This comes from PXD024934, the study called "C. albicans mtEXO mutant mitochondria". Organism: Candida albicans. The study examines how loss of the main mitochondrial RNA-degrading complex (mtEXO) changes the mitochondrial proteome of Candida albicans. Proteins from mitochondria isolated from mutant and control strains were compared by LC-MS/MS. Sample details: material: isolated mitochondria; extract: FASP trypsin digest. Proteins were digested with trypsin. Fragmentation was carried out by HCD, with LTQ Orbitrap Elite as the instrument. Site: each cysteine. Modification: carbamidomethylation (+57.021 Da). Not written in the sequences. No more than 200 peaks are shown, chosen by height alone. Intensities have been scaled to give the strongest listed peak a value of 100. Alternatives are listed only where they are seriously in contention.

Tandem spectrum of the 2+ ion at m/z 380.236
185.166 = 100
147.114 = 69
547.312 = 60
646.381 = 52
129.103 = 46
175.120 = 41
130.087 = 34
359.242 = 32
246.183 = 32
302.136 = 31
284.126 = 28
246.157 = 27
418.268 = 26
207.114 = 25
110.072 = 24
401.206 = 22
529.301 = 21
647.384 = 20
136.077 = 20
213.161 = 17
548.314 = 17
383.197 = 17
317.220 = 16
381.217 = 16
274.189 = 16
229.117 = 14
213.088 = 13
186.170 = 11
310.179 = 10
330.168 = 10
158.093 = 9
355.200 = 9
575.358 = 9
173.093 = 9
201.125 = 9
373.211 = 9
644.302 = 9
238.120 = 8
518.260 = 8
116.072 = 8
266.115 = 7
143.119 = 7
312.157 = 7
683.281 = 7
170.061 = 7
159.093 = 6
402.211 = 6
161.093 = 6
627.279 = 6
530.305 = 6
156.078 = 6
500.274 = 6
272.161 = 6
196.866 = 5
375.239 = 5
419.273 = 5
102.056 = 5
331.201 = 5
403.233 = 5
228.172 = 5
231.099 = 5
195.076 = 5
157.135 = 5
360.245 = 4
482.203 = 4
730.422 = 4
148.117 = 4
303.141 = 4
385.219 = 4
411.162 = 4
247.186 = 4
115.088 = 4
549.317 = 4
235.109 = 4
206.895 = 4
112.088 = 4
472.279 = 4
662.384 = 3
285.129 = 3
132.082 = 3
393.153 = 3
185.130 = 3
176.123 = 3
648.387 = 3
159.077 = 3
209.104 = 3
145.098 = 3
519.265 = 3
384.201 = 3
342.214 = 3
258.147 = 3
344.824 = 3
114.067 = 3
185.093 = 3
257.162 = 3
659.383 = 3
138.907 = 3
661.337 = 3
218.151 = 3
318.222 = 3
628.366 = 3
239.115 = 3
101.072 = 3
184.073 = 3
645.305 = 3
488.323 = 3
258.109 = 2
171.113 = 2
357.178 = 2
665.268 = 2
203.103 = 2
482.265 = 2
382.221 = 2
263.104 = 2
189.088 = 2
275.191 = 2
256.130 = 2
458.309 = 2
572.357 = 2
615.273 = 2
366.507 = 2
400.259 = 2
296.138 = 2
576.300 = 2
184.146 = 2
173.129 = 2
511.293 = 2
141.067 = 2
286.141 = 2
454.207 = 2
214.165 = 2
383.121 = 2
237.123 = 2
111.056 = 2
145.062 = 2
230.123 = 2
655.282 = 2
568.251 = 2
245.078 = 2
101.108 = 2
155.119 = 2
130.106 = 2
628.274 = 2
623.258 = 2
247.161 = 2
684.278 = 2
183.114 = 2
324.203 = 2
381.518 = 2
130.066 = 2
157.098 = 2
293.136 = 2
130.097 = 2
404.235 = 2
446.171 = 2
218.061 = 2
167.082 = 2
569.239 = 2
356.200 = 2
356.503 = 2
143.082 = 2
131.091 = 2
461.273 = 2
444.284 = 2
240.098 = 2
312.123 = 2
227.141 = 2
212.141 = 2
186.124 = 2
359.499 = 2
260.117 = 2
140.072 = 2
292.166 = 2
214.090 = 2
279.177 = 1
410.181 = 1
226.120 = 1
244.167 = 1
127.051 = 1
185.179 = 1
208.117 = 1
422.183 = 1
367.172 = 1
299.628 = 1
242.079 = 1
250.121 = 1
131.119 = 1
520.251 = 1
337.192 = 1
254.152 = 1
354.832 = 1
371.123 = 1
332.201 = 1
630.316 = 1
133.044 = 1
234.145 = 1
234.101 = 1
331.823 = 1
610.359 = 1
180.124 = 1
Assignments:
- imm. K, 101.11
- imm. E, 102.06
- y1-H2O, 129.10
- y1-NH3, 130.09
- y1-NH3 13C, 131.09
- y1, 147.11
- y1 13C, 148.12
- a2, 185.17
- a2 13C, 186.17
- y4-NH3++, 201.13
- b2, 213.16
- b2 13C, 214.17
- y2-H2O, 228.17
- y2, 246.18
- y2 13C, 247.19
- int(TAV-H2O), 254.15
- int(TAV), 272.16
- int(ETA-H2O), 284.13
- int(ETA-H2O) 13C, 285.13
- int(ETA), 302.14
- int(ETA) 13C, 303.14
- int(VET-H2O), 312.16
- y3, 317.22
- y3 13C, 318.22
- int(VET), 330.17
- y4-H2O, 400.26
- int(VETA), 401.21
- int(VETA) 13C, 402.21
- y4, 418.27
- y4 13C, 419.27
- y5-H2O, 529.30
- y5-H2O 13C, 530.31
- y5, 547.31
- y5 13C, 548.31
- y5 13C2, 549.32
- y6-H2O, 628.37
- y6, 646.38
- y6 13C, 647.38
- y6 13C2, 648.39
Proposed sequence: IVETAVK - confident, 99%
Intensity explained: 50%
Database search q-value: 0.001
Source protein: Peroxisomal hydratase-dehydrogenase-epimerase (FOX2, A0A1D8PJ13)
Stretches of unproven order: none